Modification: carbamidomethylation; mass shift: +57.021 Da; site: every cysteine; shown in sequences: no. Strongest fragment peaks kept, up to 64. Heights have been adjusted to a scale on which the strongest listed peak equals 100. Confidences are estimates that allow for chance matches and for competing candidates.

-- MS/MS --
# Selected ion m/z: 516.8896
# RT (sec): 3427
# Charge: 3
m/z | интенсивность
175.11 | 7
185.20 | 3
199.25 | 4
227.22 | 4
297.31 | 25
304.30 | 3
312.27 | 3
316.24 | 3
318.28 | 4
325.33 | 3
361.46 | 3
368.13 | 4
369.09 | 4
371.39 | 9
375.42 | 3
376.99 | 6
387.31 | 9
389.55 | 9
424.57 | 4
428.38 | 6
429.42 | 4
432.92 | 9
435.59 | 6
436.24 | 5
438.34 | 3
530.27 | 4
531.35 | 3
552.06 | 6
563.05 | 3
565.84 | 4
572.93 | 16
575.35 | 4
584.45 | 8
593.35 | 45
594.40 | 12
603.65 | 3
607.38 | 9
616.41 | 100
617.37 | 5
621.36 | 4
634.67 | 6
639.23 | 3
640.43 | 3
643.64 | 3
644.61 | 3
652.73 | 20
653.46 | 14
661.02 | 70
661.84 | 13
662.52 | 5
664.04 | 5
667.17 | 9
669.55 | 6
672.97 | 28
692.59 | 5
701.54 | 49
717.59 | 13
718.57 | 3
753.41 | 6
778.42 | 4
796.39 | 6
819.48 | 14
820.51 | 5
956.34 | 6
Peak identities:
| m/z | ion |
|---|---|
| 175.11 | y1 |
| 297.31 | y5^2+ |
| 312.27 | y2 |
| 318.28 | b3 |
| 387.31 | b4-H2O |
| 389.55 | b7-H2O^2+ |
| 432.92 | y7-H2O^2+ |
| 572.93 | y9^2+ |
| 575.35 | y5-H2O |
| 593.35 | y5 |
| 594.40 | y5 iso1 |
| 607.38 | y10-H2O^2+ |
| 616.41 | y10^2+ |
| 667.17 | b6 |
| 672.97 | y11^2+ |
| 701.54 | y12^2+ |
| 753.41 | y6 |
| 796.39 | b7 |
| 956.34 | b8 |
Matches:
1. FGISM[Oxidation]DECPPSHR (99%)
Chemical formula: C64H97N19O22S2
Precursor error: -1.8 ppm
Taxon: Bdellovibrio bacteriovorus

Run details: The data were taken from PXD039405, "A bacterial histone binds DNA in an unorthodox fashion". Sample conditions: organism: Bdellovibrio bacteriovorus; material: cells; extract: sucrose gradient top fraction (soluble cytosolic proteins); method: LTQ Orbitrap Velos, CID, 120 min stepped gradient. Proteolysis: trypsin. The fragmentation method was CID. Fragments were measured at unit resolution, so match them within 0.5 m/z.